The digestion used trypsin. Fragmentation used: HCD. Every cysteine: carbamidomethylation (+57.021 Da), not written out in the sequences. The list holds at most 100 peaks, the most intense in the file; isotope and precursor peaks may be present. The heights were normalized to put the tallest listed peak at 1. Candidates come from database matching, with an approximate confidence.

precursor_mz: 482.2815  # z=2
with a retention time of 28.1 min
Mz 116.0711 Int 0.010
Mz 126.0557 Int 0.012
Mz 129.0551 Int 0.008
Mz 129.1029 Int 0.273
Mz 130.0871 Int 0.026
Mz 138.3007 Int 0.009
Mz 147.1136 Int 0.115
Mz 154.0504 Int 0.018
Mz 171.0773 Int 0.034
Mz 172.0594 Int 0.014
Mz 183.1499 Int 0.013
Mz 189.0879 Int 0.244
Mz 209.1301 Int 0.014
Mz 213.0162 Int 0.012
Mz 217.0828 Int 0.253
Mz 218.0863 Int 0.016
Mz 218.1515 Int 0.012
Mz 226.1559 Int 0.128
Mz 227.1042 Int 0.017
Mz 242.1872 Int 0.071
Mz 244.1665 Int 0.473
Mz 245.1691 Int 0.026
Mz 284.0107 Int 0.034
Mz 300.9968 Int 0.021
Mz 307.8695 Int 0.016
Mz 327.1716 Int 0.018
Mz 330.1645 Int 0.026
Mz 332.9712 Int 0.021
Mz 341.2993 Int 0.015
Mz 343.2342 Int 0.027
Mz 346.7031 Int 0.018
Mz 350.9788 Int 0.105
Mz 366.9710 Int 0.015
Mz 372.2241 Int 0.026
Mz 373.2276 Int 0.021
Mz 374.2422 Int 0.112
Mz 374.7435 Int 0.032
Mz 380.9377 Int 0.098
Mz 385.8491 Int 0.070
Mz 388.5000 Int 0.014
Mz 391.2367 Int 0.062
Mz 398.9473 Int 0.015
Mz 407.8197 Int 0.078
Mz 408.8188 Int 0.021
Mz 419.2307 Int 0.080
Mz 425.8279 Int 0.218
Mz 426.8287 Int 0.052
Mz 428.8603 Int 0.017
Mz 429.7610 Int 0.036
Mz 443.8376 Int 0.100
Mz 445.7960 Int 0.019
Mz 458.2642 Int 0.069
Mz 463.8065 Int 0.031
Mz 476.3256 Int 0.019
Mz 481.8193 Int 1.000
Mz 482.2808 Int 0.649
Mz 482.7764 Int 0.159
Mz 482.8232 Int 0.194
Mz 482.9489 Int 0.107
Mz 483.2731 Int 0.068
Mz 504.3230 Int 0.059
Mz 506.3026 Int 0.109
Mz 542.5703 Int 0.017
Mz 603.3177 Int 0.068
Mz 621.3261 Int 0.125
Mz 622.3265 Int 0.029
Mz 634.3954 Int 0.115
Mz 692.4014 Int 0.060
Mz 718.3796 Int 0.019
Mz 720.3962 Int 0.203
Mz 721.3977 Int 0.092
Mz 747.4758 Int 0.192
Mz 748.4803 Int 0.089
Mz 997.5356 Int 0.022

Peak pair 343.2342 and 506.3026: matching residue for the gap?
The separation is 163.0684, consistent with tyrosine (Y) at residue mass 163.0633.

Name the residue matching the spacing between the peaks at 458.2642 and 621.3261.
For a gap of 163.0619, the match is tyrosine (Y), with residue mass 163.0633.

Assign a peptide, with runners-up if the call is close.
SELKYVPK [99%]

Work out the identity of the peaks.
mz,ion
147.11,y1
244.17,y2
343.23,y3
506.30,y4
634.40,y5
747.48,y6
374.24,y6++
217.08,b2
330.16,b3
458.26,b4
621.33,b5
720.40,b6
129.10,y1-H2O
130.09,y1-NH3
226.16,y2-H2O
429.76,y7-H2O++
603.32,b5-H2O
189.09,a2
692.40,a6
482.28,prec++
242.19,int LK
391.24,int KYV
504.32,int LKYV
218.09,b2 isotope
245.17,y2 isotope
374.74,y6++ isotope
622.33,b5 isotope
721.40,b6 isotope
748.48,y6 isotope

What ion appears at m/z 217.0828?
mz=217.0828; ion=b2; description=the first 2 residues (SE), charge 1+